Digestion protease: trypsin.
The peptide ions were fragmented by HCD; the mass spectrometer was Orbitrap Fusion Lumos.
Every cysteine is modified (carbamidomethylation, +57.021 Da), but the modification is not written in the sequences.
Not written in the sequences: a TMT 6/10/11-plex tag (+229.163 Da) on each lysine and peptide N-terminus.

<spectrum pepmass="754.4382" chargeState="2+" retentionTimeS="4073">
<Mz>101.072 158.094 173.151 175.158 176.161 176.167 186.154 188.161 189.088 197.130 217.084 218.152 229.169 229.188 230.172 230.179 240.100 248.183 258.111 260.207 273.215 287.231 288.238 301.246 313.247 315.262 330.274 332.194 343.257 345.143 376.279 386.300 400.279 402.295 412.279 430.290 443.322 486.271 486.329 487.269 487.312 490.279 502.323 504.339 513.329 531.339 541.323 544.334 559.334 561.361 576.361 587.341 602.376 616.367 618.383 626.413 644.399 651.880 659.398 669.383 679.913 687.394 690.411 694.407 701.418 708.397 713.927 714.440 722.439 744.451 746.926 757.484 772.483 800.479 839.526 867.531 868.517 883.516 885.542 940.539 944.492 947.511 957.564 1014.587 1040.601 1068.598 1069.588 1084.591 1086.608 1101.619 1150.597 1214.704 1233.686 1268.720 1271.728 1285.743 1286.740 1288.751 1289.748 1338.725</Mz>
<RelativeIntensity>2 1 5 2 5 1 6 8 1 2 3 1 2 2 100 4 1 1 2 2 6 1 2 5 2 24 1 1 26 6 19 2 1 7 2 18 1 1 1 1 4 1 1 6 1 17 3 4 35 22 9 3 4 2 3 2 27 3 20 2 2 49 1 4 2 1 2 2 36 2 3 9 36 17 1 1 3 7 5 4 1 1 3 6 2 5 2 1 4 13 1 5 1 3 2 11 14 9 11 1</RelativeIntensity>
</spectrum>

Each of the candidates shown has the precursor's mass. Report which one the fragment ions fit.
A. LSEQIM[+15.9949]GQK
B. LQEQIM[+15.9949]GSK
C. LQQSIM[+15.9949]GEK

Option A. b and y ions matched in the spectrum: 10 for A, 2 for B and 2 for C.

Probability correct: 99%
Matched peaks: 101.072 is immonium Q, 230.172 is intact tag, 315.262 is a1+, 343.257 is b1+, 345.143 is internal SEQ, 376.279 is y1+, 402.295 is a2+, 412.279 is b2-H2O+, 430.290 is b2+, 486.329 is y2-H2O+, 487.312 is y2-NH3+, 504.339 is y2+, 531.339 is a3+, 541.323 is b3-H2O+, 544.334 is y3-NH3+, 559.334 is b3+, 561.361 is y3+, 644.399 is y4-CH4SO+, 659.398 is a4+, 669.383 is b4-H2O+, 687.394 is b4+, 708.397 is y4+, 722.439 is prec-CH4SO++, 757.484 is y5-CH4SO+, 772.483 is a5+, 800.479 is b5+, 883.516 is b6-CH4SO+, 885.542 is y6-CH4SO+, 940.539 is b7-CH4SO+, 947.511 is b6+, 1014.587 is y7-CH4SO+, 1068.598 is b8-CH4SO+, 1101.619 is y8-CH4SO+